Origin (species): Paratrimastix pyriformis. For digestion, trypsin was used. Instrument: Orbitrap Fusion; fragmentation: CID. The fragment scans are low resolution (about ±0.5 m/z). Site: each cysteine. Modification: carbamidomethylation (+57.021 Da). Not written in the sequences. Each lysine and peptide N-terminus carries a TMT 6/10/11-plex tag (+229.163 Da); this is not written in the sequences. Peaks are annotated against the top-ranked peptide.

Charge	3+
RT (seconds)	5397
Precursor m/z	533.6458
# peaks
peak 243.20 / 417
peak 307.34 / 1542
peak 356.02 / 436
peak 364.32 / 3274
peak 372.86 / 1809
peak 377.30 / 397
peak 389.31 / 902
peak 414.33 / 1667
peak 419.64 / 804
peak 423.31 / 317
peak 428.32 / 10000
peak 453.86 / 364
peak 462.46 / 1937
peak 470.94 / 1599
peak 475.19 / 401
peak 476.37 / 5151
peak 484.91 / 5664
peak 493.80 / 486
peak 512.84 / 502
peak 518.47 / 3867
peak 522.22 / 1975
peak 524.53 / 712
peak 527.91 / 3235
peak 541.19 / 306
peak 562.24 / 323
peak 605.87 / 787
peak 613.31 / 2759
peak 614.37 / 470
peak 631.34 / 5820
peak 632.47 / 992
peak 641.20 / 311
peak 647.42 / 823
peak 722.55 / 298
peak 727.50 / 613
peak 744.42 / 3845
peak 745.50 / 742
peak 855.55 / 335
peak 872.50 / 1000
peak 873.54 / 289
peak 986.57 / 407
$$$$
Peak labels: 389.31 -> y3 +TLR | 518.47 -> y4 +E | 631.34 -> y5 +I | 744.42 -> y6 +L | 372.86 -> y6^2+ | 872.50 -> y7 +Q | 986.57 -> y8 +N | 493.80 -> y8^2+ | 562.24 -> y9^2+ +H | 377.30 -> b1 +F | 476.37 -> b2 +V | 613.31 -> b3 +H | 727.50 -> b4 +N | 364.32 -> b4^2+ | 855.55 -> b5 +Q | 428.32 -> b5^2+ | 484.91 -> b6^2+ +L | 541.19 -> b7^2+ +I | 605.87 -> b8^2+ +E | 647.42 -> b9-H2O^2+ | 307.34 -> b3^2+ or y5-H2O^2+ | 419.64 -> b5-H2O^2+ or b5-NH3^2+ | 527.91 -> p-H2O^3+ | 632.47 -> y5 isotope | 745.50 -> y6 isotope | 873.54 -> y7 isotope
Top hit: FVHNQLIETLR
How sure: high
Chemical formula: C70[13C]4H120N19[15N]O19
Calculated monoisotopic mass: 1597.9143 Da
Matched intensity: 83%
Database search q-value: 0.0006
Source protein: Glycosyl group 1 family protein (PAPYR_8754, A0ABQ8UA14)
Protein positions: 1765-1775
Protein's organism: Paratrimastix pyriformis
Observed mass: 1597.916 Da